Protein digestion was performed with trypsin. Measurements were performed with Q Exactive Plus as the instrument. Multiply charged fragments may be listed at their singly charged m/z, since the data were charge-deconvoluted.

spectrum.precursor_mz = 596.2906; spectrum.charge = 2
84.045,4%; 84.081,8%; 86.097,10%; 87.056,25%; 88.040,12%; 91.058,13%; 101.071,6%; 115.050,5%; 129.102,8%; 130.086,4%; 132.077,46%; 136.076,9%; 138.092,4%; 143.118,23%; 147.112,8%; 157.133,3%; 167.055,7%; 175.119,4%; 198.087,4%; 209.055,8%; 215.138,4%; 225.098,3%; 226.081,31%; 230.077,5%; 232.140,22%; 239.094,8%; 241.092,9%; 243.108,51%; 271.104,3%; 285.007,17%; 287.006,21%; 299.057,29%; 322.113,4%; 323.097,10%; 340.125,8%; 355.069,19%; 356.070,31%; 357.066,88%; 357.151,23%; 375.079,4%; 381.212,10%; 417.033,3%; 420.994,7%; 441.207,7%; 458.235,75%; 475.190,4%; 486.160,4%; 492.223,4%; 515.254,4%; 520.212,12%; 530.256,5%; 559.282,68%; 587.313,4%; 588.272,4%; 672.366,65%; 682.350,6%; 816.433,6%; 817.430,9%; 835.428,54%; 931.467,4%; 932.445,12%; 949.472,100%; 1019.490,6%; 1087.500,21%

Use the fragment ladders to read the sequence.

The uncharged mass of the precursor at m/z 596.2906 (2+) is 1190.567 Da.

y series, reading in from the C-terminus, initial value water plus a proton (19.018):
y1 175.119: +156.101 = R
y2 232.140: +57.021 = G
y4 458.235: +226.095 = a gap consistent with E + P
y5 559.282: +101.047 = T
y6 672.366: +113.084 = L/I
y7 835.428: +163.062 = Y
y8 949.472: +114.044 = N
From: last y ion; to: whole peptide (MH+); difference: 242.10 = a gap consistent with N + Q

b ladder, read from the N-terminal end, beginning with a proton (1.007):
b2 243.108: +242.101 = a gap consistent with N + Q
b3 357.151: +114.043 = N
b4 520.212: +163.061 = Y

Putting the steps together: [242.101 Da]NYLT[226.095 Da]GR. This is not a full sequence. L stands for leucine or isoleucine, which have the same mass.

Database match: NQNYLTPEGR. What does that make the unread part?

242.101 = NQ (calculated 242.102)
226.095 = PE (calculated 226.095)
Whole peptide: calculated 1190.568 Da, measured 1190.567.

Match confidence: firm
Explained peaks: {"Imm-E-H2O": 84.045, "Imm-L/I": 86.097, "a1": 87.056, "Imm-Q": 101.071, "Imm-Y": 136.076, "y1": 175.119, "LT internal": 215.138, "b2-H2O": 225.098, "b2-NH3": 226.081, "y2": 232.140, "b2": 243.108, "b3-NH3": 340.125, "b3": 357.151, "y4-NH3": 441.207, "y4": 458.235, "b4": 520.212, "y5": 559.282, "y6": 672.366, "y7": 835.428, "y8-H2O": 931.467, "y8-NH3": 932.445, "y8": 949.472}